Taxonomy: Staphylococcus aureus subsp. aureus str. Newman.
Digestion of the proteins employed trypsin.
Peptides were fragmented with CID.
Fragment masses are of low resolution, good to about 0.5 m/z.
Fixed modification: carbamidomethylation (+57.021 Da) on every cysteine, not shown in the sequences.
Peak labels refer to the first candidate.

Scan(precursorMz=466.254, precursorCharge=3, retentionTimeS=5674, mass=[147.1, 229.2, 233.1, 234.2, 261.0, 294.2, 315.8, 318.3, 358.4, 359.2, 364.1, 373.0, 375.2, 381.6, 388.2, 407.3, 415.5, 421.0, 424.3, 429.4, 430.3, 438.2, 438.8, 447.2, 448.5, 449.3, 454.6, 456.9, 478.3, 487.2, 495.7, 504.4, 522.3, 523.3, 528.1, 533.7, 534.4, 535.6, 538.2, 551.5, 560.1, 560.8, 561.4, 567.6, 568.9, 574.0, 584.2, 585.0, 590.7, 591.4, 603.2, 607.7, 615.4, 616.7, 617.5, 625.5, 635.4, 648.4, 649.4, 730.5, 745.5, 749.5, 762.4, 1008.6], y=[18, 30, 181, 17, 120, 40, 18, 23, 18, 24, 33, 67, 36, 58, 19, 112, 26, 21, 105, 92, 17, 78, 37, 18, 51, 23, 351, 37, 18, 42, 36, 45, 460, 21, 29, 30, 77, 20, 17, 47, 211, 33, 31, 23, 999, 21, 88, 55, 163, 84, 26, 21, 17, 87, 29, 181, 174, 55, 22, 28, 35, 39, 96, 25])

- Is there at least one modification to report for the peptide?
  No, there is none to report.

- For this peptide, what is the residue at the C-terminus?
  Lysine, symbol K.

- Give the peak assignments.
  373.0 = y6++, 424.3 = b3, 560.1 = b9-H2O++, 568.9 = b9++, 615.4 = y5, 635.4 = b5-H2O

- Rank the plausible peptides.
  #1 YFLNDEQVKIK (prob. 99%)

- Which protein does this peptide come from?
  ATP-binding domain-containing protein (LB359_19245, A0AAW4YEU9), residues 157 to 167 (other genes whose proteins hold it: 1).

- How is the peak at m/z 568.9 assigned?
  m/z 568.9: b9++, the first 9 residues (YFLNDEQVK), charge 2+.

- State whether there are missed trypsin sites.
  n = 1; after K9.

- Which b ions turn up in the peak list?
  b3 and b9.